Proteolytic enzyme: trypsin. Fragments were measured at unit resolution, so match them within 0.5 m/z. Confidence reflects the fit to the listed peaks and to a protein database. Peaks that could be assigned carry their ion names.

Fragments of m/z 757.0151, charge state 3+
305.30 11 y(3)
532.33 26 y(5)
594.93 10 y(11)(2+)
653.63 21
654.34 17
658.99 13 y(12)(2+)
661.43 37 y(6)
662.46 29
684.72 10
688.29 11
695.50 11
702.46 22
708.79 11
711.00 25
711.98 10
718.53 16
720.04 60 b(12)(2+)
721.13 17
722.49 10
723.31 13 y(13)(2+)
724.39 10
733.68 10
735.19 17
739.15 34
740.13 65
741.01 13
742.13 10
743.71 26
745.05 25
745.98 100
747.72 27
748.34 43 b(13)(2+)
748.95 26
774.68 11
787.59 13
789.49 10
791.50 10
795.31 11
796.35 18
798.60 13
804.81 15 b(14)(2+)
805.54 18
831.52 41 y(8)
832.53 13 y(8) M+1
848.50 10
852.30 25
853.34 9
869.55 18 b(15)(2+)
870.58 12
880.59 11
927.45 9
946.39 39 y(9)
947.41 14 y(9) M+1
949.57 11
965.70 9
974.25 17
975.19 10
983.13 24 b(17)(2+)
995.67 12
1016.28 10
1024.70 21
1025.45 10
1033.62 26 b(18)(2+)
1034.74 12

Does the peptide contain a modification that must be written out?
None.

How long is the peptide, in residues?
Peptide length = 20 residues.

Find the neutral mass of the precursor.
With 1.00728 as the proton mass, (m/z − 1.00728) × 3 = 2268.023 Da.

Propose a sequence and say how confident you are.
{"QHNLDSEEQNQDGIENLTGK": "very high, 99%"}

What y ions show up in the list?
y3, y5, y6, y8, y9, y11, y12 and y13.